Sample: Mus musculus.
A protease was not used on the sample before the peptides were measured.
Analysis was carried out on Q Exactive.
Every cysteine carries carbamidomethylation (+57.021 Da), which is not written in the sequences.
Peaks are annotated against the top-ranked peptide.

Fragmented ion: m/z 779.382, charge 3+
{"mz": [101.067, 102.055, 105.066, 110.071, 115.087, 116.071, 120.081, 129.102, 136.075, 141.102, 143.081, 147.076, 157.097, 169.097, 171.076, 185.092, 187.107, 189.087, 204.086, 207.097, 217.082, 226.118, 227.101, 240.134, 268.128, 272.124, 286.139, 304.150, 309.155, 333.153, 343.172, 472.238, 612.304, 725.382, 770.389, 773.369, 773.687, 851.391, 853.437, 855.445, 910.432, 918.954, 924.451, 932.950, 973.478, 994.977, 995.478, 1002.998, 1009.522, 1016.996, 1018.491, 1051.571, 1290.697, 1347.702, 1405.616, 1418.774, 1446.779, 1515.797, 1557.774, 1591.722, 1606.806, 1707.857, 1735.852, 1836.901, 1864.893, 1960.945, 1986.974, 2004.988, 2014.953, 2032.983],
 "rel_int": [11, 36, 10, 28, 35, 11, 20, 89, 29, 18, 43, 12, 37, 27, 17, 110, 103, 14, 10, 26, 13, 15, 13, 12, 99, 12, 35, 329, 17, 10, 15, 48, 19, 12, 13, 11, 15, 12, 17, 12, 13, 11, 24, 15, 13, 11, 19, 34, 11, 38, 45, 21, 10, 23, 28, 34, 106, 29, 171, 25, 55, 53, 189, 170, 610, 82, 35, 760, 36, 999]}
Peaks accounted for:
207.097	y2 +ST
304.150	y3 +P
472.238	y5 +PA
343.172	b3 +GRE
612.304	b6 +PTA
1051.571	b10
1290.697	b13 +PAA
1347.702	b14 +G
1446.779	b15 +V
1606.806	b16 +C
1735.852	b17 +E
1864.893	b18 +E
932.950	b18^2
2032.983	b20 +PA
1016.996	b20^2
102.055	y1-H2O
189.087	y2-H2O
286.139	y3-H2O
1707.857	a17
1836.901	a18
2004.988	a20
773.369	parent-H2O^3
115.087	internal-AA-CO
129.102	internal-GV-CO
141.102	internal-AP-CO
143.081	internal-AA
157.097	internal-GV
169.097	internal-AP
185.092	internal-PS
187.107	internal-VS
227.101	internal-EP
240.134	internal-PAA
Sequence: GREPTAPVSRPAAGVCEEPAPST
Conf.: 0.99
Chemical formula: C97H158N30O35S | Calculated monoisotopic mass: 2335.1227 Da | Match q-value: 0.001 | Species: Mus musculus | Order not fixed by the main ion series: G1-E3, P4-A6, P7-R10, P11-A13, P19-A20, S22-T23